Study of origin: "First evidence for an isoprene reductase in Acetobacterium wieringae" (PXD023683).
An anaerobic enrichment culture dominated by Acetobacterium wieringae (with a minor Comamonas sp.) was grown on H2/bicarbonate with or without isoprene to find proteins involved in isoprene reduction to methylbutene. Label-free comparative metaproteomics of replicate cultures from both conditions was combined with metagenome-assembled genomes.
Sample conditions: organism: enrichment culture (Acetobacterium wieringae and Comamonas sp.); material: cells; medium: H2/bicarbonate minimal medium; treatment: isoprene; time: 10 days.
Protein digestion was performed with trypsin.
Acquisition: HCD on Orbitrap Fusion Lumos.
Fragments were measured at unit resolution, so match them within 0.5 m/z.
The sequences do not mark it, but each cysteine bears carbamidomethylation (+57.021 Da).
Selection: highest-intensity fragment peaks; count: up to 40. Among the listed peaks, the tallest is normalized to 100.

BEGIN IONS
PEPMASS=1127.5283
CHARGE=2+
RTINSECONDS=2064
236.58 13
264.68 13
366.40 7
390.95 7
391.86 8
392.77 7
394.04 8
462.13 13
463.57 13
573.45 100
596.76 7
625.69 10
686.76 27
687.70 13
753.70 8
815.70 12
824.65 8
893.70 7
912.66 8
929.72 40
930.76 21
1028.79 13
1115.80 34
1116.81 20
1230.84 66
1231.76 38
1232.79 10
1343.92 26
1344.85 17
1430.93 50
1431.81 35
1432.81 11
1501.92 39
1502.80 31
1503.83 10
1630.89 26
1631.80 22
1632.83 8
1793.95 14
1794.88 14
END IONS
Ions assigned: 686.76 = y7, 815.70 = y8, 929.72 = y9, 1028.79 = y10, 1115.80 = y11, 1230.84 = y12, 1343.92 = y13, 1430.93 = y14, 1501.92 = y15, 1630.89 = y16, 1793.95 = y17, 753.70 = b6, 824.65 = b7, 912.66 = y9-NH3, 893.70 = b8-H2O, 596.76 = a5, 687.70 = y7 13C, 930.76 = y9 13C, 1116.81 = y11 13C, 1231.76 = y12 13C, 1344.85 = y13 13C, 1431.81 = y14 13C, 1502.80 = y15 13C, 1631.80 = y16 13C, 1794.88 = y17 13C
Putative peptide: FLEAYEASIDSVNENPAEGAK (almost certain, 99%)
Intensity explained: 71%
Backbone bonds with an ion: 11 of 20
Order taken from the database: F1-A4, N15-K21